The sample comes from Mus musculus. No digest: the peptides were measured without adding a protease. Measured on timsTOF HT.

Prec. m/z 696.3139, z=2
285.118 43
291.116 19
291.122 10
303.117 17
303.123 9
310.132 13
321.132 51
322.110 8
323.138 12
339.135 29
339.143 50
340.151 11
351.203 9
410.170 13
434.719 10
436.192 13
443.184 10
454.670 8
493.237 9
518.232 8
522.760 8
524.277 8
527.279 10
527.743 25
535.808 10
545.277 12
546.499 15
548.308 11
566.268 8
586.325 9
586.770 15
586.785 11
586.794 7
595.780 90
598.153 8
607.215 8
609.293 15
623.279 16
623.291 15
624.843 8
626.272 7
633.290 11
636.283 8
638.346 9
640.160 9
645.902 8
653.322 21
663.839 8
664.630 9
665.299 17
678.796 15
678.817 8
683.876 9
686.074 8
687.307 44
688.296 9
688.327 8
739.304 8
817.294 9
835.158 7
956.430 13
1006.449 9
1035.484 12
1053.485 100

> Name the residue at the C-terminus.
Glutamate (E).

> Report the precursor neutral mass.
1390.613 Da; that is (m/z − 1.00728) times 2.

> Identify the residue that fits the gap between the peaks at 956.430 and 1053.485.
The separation is 97.055, consistent with proline (P) at residue mass 97.053.

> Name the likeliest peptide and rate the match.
{"NSHPSESPLGTHE": "99%"}

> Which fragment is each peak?
285.118  y2
443.184  y4
653.322  y6
956.430  y9
1053.485  y10
595.780  y11(2+)
339.143  b3
436.192  b4
739.304  b7
1006.449  b10
1035.484  y10-H2O
518.232  y10-H2O(2+)
586.770  y11-H2O(2+)
321.132  b3-H2O
322.110  b3-NH3
410.170  b8-NH3(2+)
687.307  parent-H2O(2+)

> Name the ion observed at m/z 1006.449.
For m/z 1006.449, the assignment is b10: the first 10 residues (NSHPSESPLG), charge 1+.